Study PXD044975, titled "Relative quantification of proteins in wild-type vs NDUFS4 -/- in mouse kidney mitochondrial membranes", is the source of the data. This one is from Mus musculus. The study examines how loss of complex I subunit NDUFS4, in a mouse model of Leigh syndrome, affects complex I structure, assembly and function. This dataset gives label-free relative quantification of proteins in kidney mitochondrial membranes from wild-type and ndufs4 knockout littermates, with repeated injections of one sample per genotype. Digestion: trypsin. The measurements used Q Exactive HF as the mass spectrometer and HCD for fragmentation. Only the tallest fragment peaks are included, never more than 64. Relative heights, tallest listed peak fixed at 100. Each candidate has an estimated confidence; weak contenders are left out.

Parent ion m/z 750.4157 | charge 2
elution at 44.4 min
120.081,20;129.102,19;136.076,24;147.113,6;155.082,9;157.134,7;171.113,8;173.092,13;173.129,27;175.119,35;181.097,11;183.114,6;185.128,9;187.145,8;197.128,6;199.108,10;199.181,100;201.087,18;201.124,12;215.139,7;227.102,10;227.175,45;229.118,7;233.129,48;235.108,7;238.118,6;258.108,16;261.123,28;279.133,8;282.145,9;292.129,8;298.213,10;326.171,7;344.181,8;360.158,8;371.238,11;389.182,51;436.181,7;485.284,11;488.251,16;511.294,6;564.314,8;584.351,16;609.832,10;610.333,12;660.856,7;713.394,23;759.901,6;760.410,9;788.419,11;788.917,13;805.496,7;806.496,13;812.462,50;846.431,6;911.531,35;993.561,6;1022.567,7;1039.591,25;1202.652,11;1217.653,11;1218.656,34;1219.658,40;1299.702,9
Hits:
  SLPYQVVEVNPVR (99%)
Source protein: Prostaglandin E synthase 2 (Ptges2, Q8BWM0)
Position in protein: 123-135
Observed mass: 1498.817 Da
Specificity: one end was not made by the enzyme
Order not fixed by the main ion series: S1-L2, P11-V12
Fragment assignments: 136.076 [Imm-Y], 173.129 [a2], 175.119 [y1], 183.114 [b2-H2O], 201.124 [b2], 371.238 [y3], 389.182 [int(PYQ)], 485.284 [y4], 488.251 [int(PYQV)], 511.294 [y9-H2O²⁺], 584.351 [y5], 713.394 [y6], 812.462 [y7], 911.531 [y8], 1022.567 [y9-NH3], 1039.591 [y9], 1202.652 [y10], 1299.702 [y11]